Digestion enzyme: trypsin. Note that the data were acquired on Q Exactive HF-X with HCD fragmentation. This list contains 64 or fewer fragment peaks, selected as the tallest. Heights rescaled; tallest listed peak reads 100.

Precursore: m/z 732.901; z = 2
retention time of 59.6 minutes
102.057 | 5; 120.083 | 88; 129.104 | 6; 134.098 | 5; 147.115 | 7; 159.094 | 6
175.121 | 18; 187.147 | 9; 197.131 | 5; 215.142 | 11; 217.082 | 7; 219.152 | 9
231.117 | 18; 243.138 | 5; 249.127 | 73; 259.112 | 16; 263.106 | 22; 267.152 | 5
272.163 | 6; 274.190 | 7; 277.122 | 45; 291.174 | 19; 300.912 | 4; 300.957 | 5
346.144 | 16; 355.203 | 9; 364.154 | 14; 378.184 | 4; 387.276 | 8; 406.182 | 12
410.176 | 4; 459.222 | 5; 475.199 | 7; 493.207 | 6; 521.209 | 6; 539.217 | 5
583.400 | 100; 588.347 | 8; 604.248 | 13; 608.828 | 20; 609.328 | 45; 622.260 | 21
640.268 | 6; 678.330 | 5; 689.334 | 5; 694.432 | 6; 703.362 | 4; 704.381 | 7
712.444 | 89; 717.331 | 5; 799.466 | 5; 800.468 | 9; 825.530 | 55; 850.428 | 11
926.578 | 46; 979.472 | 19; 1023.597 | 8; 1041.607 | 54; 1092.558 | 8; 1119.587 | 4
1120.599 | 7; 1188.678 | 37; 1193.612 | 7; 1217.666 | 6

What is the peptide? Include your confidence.
  EFFDTIEPVLVR - confident, 99%

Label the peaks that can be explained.
  175.121 y1
  274.190 y2
  387.276 y3
  583.400 y5
  712.444 y6
  825.530 y7
  926.578 y8
  1041.607 y9
  1188.678 y10
  277.122 b2
  539.217 b4
  640.268 b5
  694.432 y6-H2O
  1023.597 y9-H2O
  259.112 b2-H2O
  406.182 b3-H2O
  521.209 b4-H2O
  622.260 b5-H2O
  102.057 a1
  249.127 a2
  187.147 TI-CO internal
  197.131 PV internal
  215.142 TI internal
  243.138 IE internal
  263.106 FD internal
  346.144 FDT-H2O internal
  364.154 FDT internal
  410.176 FFD internal
  120.083 Imm-F

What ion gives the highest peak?
m/z 583.400 corresponds to y5, i.e. the last 5 residues (PVLVR), charge 1+.

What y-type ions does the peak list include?
y1, y2, y3, y5, y6, y7, y8, y9 and y10.

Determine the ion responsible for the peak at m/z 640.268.
The ion b5 accounts for m/z 640.268: the first 5 residues (EFFDT), charge 1+.